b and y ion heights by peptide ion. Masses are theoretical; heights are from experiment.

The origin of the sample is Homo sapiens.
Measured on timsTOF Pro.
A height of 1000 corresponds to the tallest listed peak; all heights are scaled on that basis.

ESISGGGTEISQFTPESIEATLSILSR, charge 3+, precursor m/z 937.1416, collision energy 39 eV
262.1510[831] = y(2) / 330.1660[481] = b(3) / 488.3191[323] = y(4) / 575.3511[432] = y(5) / 708.3907[448] = y(13)++
789.4828[175] = y(7) / 818.3527[907] = b(9) / 860.5200[355] = y(8) / 931.4367[1000] = b(10)

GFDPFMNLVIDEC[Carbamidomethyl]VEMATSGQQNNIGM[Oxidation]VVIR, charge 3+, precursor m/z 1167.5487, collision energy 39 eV
288.2030[885] = y(2) / 387.2714[460] = y(3) / 486.3398[1000] = y(4) / 690.3967[647] = y(6) / 695.2858[460] = b(6)
922.4128[360] = b(8) / 932.4562[432] = y(17)++ / 1021.4811[540] = b(9) / 1403.6803[223] = y(25)++

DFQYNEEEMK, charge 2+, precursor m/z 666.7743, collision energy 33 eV
391.1612[426] = b(3) / 407.1959[277] = y(3) / 536.2385[313] = y(4) / 554.2245[338] = b(4) / 665.2811[584] = y(5)
779.3240[549] = y(6) / 797.3101[318] = b(6) / 942.3873[1000] = y(7) / 1055.3953[451] = b(8) / 1070.4459[344] = y(8)

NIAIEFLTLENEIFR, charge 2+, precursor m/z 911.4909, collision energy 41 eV
299.1714[602] = b(3) / 322.1874[1000] = y(2) / 412.2554[412] = b(4) / 678.3569[439] = y(5) / 801.4505[385] = b(7)
807.3995[473] = y(6) / 902.4982[446] = b(8) / 1134.6154[527] = y(9) / 1281.6837[378] = y(10) / 1410.7263[81] = y(11)

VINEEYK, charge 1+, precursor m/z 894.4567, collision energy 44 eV
439.2187[675] = y(3) / 456.2453[1000] = b(4) / 585.2878[516] = b(5) / 682.3043[627] = y(5) / 748.3512[540] = b(6)

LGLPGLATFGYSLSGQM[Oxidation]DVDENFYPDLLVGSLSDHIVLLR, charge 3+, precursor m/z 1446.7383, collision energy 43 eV
500.3555[691] = y(4) / 711.4274[763] = y(13)++ / 723.4399[1000] = b(8) / 750.4985[423] = y(6) / 1090.5931[629] = b(11)
1377.7413[113] = b(14)

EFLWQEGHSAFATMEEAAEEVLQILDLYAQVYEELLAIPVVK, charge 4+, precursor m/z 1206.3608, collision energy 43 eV
246.1812[57] = y(2) / 277.1183[93] = b(2) / 345.2496[107] = y(3) / 390.2024[90] = b(3) / 442.3024[1000] = y(4)
555.3865[583] = y(5) / 555.8421[87] = y(10)++ / 576.2817[83] = b(4) / 593.2698[142] = b(10)++ / 626.4236[255] = y(6)
637.3737[93] = y(11)++ / 666.8040[131] = b(11)++ / 702.3226[98] = b(12)++ / 704.3402[73] = b(5) / 739.5076[170] = y(7)
750.9373[92] = y(13)++ / 752.8464[70] = b(13)++ / 786.4558[70] = y(14)++ / 818.3666[81] = b(14)++ / 833.3828[109] = b(6)
852.5917[74] = y(8) / 867.9875[87] = y(15)++ / 882.8879[179] = b(15)++ / 890.4043[129] = b(7) / 924.5295[94] = y(16)++
947.4092[185] = b(16)++ / 981.6343[173] = y(9) / 982.9278[76] = b(17)++ / 1018.4464[74] = b(18)++ / 1027.4633[40] = b(8)
1038.5850[92] = y(18)++ / 1082.9677[141] = b(19)++ / 1095.1271[66] = y(19)++ / 1110.6769[122] = y(10) / 1147.4890[95] = b(20)++
1159.1564[113] = y(20)++ / 1185.5323[60] = b(10) / 1197.0232[165] = b(21)++ / 1215.6984[139] = y(21)++ / 1253.5652[185] = b(22)++
1273.7402[141] = y(11) / 1317.5945[53] = b(23)++ / 1329.7539[82] = y(23)++ / 1332.6007[103] = b(11) / 1372.8086[75] = y(12)
1374.1365[48] = b(24)++ / 1394.2751[50] = y(24)++ / 1403.6378[64] = b(12) / 1429.7937[22] = y(25)++ / 1430.6786[58] = b(25)++
1500.8672[33] = y(13) / 1544.7340[28] = b(27)++ / 1659.8751[56] = y(29)++ / 1661.7843[82] = b(29)++

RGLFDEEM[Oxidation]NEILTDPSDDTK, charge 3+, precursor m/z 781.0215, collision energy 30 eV
327.2139[517] = b(3) / 331.6532[380] = y(6)++ / 439.6905[446] = y(8)++ / 474.2823[149] = b(4) / 496.2326[446] = y(9)++
497.7186[657] = b(8)++ / 552.7746[393] = y(10)++ / 554.7401[421] = b(9)++ / 565.2464[310] = y(5) / 589.3093[223] = b(5)
619.2614[1000] = b(10)++ / 662.2991[760] = y(6) / 674.3174[227] = y(12)++ / 675.8033[488] = b(11)++ / 718.3519[306] = b(6)
732.3454[388] = b(12)++ / 777.3261[302] = y(7) / 782.8692[405] = b(13)++ / 840.3827[289] = b(14)++ / 847.3945[380] = b(7)
878.3738[450] = y(8) / 934.3911[289] = y(16)++ / 991.4578[723] = y(9) / 994.4299[298] = b(8) / 1104.5419[384] = y(10)
1108.4728[388] = b(9)

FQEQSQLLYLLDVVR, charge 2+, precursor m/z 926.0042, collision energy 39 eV
274.1874[694] = y(2) / 276.1343[1000] = b(2) / 488.2827[361] = y(4) / 533.2354[905] = b(4) / 601.3668[463] = y(5)
714.4509[694] = y(6) / 748.3260[361] = b(6) / 861.4101[306] = b(7) / 877.5142[585] = y(7) / 974.4942[272] = b(8)
990.5983[544] = y(8) / 1103.6823[735] = y(9) / 1137.5575[272] = b(9) / 1575.8741[640] = y(13)

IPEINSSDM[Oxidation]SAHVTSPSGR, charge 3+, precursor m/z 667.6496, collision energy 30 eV
211.1441[268] = b(2) / 232.1404[483] = y(2) / 340.1867[1000] = b(3) / 416.2252[380] = y(4) / 420.7198[634] = y(8)++
453.2708[971] = b(4) / 503.2572[268] = y(5) / 567.3137[263] = b(5) / 573.2720[581] = y(11)++ / 604.3049[863] = y(6)
630.7855[342] = y(12)++ / 649.7877[356] = b(12)++ / 674.3015[717] = y(13)++ / 699.3219[566] = b(13)++ / 703.3734[346] = y(7)
717.8175[927] = y(14)++ / 741.3777[327] = b(7) / 774.8390[190] = y(15)++ / 831.3810[385] = y(16)++ / 840.4323[200] = y(8)
856.4047[380] = b(8) / 895.9023[956] = y(17)++ / 911.4694[337] = y(9) / 913.9149[132] = b(18)++ / 944.4287[610] = y(18)++
998.5014[444] = y(10) / 1145.5367[107] = y(11)

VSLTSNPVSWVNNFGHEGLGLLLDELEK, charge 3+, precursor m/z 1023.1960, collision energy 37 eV
401.2395[833] = b(4) / 488.2715[983] = b(5) / 602.3144[592] = b(6) / 963.4607[1000] = b(18)++ / 972.5612[750] = y(8)
999.0206[517] = y(18)++ / 1092.0602[517] = y(19)++ / 1185.1105[867] = y(21)++ / 1233.6368[633] = y(22)++ / 1290.6583[208] = y(23)++
1441.2401[583] = y(26)++

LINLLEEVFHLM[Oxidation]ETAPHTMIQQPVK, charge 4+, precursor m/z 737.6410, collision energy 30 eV
341.2183[1000] = b(3) / 454.3024[870] = b(4) / 567.3865[558] = b(5) / 625.3397[985] = y(11)++ / 870.4446[935] = y(15)++
1191.0851[674] = y(20)++

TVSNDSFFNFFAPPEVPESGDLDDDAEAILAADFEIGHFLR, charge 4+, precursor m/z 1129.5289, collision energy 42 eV
288.1554[462] = b(3) / 436.2429[310] = y(7)++ / 509.7771[416] = y(8)++ / 517.2253[518] = b(5) / 572.3303[325] = y(4)
604.2573[300] = b(6) / 629.3518[634] = y(5) / 638.3276[487] = y(11)++ / 694.8697[502] = y(12)++ / 742.4359[279] = y(6)
751.3257[315] = b(7) / 871.4785[208] = y(7) / 886.9702[325] = y(16)++ / 898.3941[695] = b(8) / 944.4836[655] = y(17)++
1001.9971[330] = y(18)++ / 1012.4371[305] = b(9) / 1018.5469[365] = y(8) / 1059.5105[538] = y(19)++ / 1116.0526[655] = y(20)++
1133.5739[355] = y(9) / 1159.5055[330] = b(10) / 1202.0768[315] = y(22)++ / 1204.6110[51] = y(10) / 1275.6481[239] = y(11)
1306.5739[157] = b(11) / 1358.6405[1000] = y(25)++ / 1377.6110[437] = b(12) / 1408.1747[289] = y(26)++ / 1474.6637[46] = b(13)
1521.2224[127] = y(28)++

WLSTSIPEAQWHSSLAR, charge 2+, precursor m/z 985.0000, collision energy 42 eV
300.1707[1000] = b(2) / 533.3042[839] = y(5) / 575.2824[864] = b(5) / 670.3631[203] = y(6) / 688.3665[813] = b(6)
856.4424[788] = y(7) / 985.4989[788] = b(9) / 1055.5381[712] = y(9) / 1281.6334[873] = y(11)